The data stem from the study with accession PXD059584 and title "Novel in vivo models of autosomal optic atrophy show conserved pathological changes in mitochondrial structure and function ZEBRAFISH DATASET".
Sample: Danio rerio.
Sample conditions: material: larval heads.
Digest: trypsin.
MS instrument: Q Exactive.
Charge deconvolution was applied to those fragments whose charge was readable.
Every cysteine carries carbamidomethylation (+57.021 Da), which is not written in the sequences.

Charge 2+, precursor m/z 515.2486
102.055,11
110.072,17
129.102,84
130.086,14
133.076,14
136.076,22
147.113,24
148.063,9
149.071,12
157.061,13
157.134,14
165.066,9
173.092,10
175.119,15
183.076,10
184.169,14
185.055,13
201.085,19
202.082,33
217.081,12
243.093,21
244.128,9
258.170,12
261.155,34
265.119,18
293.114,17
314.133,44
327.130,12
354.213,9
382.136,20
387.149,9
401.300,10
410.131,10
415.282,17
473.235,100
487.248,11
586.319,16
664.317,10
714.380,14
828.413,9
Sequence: SNNGALPDNK (0.90)
Mods: none; Chemical formula: C41H68N14O17; Mass error: -5.9 ppm; Matched intensity: 47%; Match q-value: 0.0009; Source protein: Leucine--tRNA ligase, cytoplasmic (lars1b, A0AC58IBG7); Residues: 962-971; Order taken from the database: S1-N2, G4-A5, P7-D8
Peak assignments:
* 147.113 = y1+
* 261.155 = y2+
* 473.235 = y4+
* 586.319 = y5+
* 714.380 = y7+
* 828.413 = y8+
* 202.082 = b2+
* 129.102 = y1-H2O+
* 130.086 = y1-NH3+
* 244.128 = y2-NH3+
* 185.055 = b2-NH3+
* 327.130 = internal PDN